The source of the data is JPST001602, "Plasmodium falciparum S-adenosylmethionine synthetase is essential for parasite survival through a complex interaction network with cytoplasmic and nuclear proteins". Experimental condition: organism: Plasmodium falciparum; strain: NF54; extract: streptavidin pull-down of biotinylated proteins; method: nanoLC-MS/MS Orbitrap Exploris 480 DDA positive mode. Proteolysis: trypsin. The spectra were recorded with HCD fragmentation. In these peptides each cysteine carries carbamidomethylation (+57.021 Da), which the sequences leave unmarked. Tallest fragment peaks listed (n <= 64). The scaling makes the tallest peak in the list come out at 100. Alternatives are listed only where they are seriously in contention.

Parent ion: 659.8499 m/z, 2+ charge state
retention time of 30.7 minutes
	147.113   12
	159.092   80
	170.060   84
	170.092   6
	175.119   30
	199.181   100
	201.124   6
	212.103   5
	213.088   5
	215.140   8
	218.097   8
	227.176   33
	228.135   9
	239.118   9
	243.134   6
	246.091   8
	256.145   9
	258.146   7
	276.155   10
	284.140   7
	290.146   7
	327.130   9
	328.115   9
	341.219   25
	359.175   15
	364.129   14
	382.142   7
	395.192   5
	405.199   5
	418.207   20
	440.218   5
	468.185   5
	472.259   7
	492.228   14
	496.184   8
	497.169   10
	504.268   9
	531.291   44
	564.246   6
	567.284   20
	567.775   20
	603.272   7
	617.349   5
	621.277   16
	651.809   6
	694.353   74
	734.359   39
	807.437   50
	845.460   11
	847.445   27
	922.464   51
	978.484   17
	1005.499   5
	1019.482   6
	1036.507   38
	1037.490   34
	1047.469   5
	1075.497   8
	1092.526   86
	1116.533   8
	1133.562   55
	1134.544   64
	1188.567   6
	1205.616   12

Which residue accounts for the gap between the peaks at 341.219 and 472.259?
That is a gap of 131.040, so it matches methionine (M) (residue mass 131.040).

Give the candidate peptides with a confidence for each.
IINMILESEEK, probability 0.99

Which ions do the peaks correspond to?
147.11 y1; 276.16 y2; 405.20 y3; 492.23 y4; 621.28 y5; 734.36 y6; 847.45 y7; 978.48 y8; 1092.53 y9; 1205.62 y10; 227.18 b2; 341.22 b3; 472.26 b4; 258.15 y2-H2O; 1075.50 y9-NH3; 199.18 a2; 359.18 INM internal
Probable co-eluting peptide: WPNDLYLQDR (2+, m/z 660.32): 175.12 y1; 284.14 b2; 290.15 y2; 418.21 y3; 531.29 y4; 694.35 y5; 807.44 y6; 922.46 y7; 1036.51 y8; 1133.56 y9